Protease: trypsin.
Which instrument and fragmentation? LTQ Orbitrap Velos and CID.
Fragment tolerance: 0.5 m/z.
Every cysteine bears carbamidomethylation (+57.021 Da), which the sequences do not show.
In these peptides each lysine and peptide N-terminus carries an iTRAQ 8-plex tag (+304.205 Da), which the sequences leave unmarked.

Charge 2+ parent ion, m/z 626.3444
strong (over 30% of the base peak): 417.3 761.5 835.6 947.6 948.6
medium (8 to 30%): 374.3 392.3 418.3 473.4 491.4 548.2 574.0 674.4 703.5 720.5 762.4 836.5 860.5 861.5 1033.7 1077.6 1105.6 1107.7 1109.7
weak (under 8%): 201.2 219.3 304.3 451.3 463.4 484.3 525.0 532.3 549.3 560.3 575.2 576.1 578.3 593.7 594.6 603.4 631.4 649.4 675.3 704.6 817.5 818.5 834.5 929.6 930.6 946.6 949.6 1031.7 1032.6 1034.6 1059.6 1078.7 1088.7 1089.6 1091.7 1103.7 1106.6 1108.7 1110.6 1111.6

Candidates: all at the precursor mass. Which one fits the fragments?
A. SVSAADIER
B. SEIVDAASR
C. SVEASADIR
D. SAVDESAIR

A - SVSAADIER. Number of matched b and y ions: 15 for A, 3 for B, 5 for C and 5 for D.

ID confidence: very high, 99%
Marked peaks: 304.3 [y2], 417.3 [y3], 532.3 [y4], 603.4 [y5], 674.4 [y6], 761.5 [y7], 860.5 [y8], 392.3 [b1], 491.4 [b2], 578.3 [b3], 649.4 [b4], 720.5 [b5], 835.6 [b6], 1077.6 [b8], 473.4 [b2-18], 560.3 [b3-18], 631.4 [b4-18], 703.5 [b5-17], 817.5 [b6-18], 1059.6 [b8-18], 463.4 [a2], 418.3 [y3 13C], 675.3 [y6 13C], 704.6 [b5-17 13C], 762.4 [y7 13C], 818.5 [b6-18 13C], 836.5 [b6 13C], 861.5 [y8 13C], 1078.7 [b8 13C]